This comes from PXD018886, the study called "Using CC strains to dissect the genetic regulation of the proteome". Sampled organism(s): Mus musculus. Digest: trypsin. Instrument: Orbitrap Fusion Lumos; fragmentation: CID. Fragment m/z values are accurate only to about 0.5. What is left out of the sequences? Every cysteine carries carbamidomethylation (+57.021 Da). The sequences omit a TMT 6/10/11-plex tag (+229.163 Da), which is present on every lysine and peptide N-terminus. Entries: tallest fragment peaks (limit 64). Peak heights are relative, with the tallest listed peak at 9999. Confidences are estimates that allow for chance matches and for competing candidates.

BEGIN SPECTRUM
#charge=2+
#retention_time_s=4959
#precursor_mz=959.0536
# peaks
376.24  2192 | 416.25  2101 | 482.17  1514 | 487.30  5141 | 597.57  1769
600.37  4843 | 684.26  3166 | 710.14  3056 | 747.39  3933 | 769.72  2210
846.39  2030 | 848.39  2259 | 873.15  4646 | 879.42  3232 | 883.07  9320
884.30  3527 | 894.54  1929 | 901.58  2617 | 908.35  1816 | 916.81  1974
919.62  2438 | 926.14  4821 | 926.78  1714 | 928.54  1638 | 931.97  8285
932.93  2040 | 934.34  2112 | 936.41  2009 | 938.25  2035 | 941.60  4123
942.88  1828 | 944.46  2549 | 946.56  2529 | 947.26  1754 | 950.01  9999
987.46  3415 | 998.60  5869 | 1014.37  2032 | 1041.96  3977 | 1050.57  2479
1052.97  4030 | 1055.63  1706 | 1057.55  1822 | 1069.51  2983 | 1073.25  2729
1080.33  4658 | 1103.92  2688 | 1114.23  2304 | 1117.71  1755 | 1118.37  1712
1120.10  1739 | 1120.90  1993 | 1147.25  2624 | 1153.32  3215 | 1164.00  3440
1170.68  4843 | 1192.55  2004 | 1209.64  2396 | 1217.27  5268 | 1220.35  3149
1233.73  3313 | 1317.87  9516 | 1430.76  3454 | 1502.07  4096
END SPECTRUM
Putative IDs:
* SVAIFTAGQESPIVLR - confident
Elemental formula: C84[13C]4H146N21[15N]O25 | Monoisotopic mass: 1916.0934 Da | Precursor mass error: -0.4 ppm | Share of listed intensity explained: 37% | Backbone bonds with an ion: 9 of 15 | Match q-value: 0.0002 | Source protein: E3 ubiquitin-protein ligase UBR5 (Ubr5, Q80TP3) | Observed mass: 1916.093 Da
Ions assigned: 597.57 = y5, 684.26 = y6, 941.60 = y8, 998.60 = y9, 1069.51 = y10, 1170.68 = y11, 1317.87 = y12, 1430.76 = y13, 1502.07 = y14, 416.25 = b2, 487.30 = b3, 600.37 = b4, 747.39 = b5, 848.39 = b6, 919.62 = b7, 1233.73 = b10, 901.58 = b7-H2O, 950.01 = precursor-H2O^2+